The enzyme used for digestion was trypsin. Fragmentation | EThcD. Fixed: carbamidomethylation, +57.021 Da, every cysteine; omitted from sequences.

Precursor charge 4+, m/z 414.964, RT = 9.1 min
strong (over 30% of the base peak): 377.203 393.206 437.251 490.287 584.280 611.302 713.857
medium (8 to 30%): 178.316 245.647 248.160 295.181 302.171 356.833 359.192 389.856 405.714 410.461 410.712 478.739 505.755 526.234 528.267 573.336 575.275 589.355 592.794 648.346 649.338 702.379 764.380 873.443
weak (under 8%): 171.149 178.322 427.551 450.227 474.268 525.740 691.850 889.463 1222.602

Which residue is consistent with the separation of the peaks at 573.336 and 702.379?
gap=129.043; residue=glutamate (E); residue mass=129.043

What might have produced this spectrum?
QYKNPHNGEVIETK
Reliability: secure

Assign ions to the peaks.
y2 at 248.160; y3 at 377.203; y4 at 490.287; y4^2+ at 245.647; y5 at 589.355; y5^2+ at 295.181; y8 at 889.463; z4 at 474.268; z5 at 573.336; z6 at 702.379; z8 at 873.443; z9^2+ at 505.755; z11^2+ at 611.302; b9^3+ at 356.833; b10^2+ at 584.280; b10^3+ at 389.856; b11^3+ at 427.551; c3 at 437.251; c5 at 648.346; c6^2+ at 393.206; c7^2+ at 450.227; c8^2+ at 478.739; c10^2+ at 592.794; c11^2+ at 649.338; c12^2+ at 713.857; c13^2+ at 764.380; y3-18 at 359.192; z11+1 at 1222.602; b9-18^2+ at 525.740; b9-17^2+ at 526.234; b10-18^2+ at 575.275; p-18^4+ at 410.461; p-17^4+ at 410.712